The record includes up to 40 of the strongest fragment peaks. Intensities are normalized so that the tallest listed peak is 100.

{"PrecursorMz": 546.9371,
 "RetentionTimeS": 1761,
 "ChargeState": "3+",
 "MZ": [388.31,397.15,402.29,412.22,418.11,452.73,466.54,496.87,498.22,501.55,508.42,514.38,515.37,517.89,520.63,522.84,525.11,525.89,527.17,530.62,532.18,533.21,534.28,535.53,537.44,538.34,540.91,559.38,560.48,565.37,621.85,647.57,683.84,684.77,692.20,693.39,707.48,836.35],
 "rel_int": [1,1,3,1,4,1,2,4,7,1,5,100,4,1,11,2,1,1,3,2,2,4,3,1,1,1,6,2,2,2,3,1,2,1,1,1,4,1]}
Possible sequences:
* (tmt)-S(ph)IHREPGSYAGR [99%]
Modifications: a TMT 6/10/11-plex tag on the N-terminus and phosphorylation on S1; Elemental formula: C64[13C]4H109N21[15N]O23P; Calculated mass: 1637.7878 Da; Organism: Mus musculus; Measured neutral mass: 1637.789 Da; Order not shown by the fragments: P6-R12
Annotation: [(707.48, "y7"), (496.87, "y9++"), (565.37, "y10++"), (621.85, "y11++"), (402.29, "b4++"), (418.11, "b5-H3PO4++"), (514.38, "precursor-H3PO4+++")]

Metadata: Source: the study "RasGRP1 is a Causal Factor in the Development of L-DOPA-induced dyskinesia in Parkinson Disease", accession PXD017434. Sample species: Mus musculus. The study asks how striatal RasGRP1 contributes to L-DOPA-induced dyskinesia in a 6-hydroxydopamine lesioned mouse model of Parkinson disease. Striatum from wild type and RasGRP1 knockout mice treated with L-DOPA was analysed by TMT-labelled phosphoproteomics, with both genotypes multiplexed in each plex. Sample details: material: striatum; treatment: L-DOPA; extract: phosphopeptide enrichment (Fe-NTA). The peptides come from proteins digested with trypsin. Data were collected with CID fragmentation on Orbitrap Fusion. The fragment scans are low resolution (about ±0.5 m/z).